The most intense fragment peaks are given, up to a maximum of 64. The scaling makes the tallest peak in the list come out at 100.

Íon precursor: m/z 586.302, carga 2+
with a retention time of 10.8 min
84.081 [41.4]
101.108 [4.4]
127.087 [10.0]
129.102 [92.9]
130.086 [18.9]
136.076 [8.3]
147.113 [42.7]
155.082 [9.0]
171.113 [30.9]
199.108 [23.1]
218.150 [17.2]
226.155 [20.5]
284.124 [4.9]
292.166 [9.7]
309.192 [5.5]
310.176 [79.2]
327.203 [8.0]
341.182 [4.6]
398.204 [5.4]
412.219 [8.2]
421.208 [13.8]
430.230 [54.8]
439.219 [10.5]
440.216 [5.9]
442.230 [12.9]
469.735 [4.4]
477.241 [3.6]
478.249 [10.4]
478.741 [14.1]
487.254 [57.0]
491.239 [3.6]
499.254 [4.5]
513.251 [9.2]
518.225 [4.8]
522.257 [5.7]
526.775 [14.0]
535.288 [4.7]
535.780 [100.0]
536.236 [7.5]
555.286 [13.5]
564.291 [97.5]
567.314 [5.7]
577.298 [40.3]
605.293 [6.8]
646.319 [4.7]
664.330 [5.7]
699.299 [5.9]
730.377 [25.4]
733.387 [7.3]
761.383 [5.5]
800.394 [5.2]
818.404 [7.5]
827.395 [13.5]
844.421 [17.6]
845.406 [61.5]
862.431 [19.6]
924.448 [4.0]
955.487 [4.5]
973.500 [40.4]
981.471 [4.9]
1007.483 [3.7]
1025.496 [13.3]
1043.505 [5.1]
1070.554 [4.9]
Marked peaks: 535.780 y8 2+; 129.102 y1-H2O; 310.176 y2; 845.406 y6; 487.254 y7 2+; 147.113 y1; 84.081 Imm-K-NH3; 973.500 y7; 577.298 precursor-H2O 2+; 171.113 a2; 730.377 y5; 199.108 b2; 226.155 PK internal; 862.431 b7; 130.086 y1-NH3; 844.421 b7-H2O; 478.741 y7-NH3 2+; 526.775 y8-H2O 2+; 421.208 y3-H2O; 827.395 y6-H2O; 1025.496 b8; 442.230 b4; 439.219 y3; 478.249 y7-H2O 2+; 292.166 y2-H2O; 513.251 b8 2+; 136.076 Imm-Y; 327.203 b3; 536.236 DYKE internal; 733.387 b6; 605.293 b5; 567.314 y4; 309.192 b3-H2O; 761.383 PKDYKE internal; 1070.554 y8; 535.288 KDYK internal; 341.182 PKD internal; 955.487 y7-H2O; 101.108 Imm-K; 1007.483 b8-H2O
Suggested sequence: TPKDYKEYK
Probability: 99%
Mods: none; Chemical formula: C54H82N12O17; Matched intensity: 76%; From protein: Bcl-2-associated transcription factor 1 (BCLAF1, Q9NYF8); Protein positions: 726-734; Protein's organism: Homo sapiens; Precursor neutral mass: 1170.589 Da

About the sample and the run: The sample analysed here came from Homo sapiens. The sample: strain: HEK293T; material: cells; treatment: control immunoprecipitation. Proteins were digested with trypsin. Fragmentation = HCD.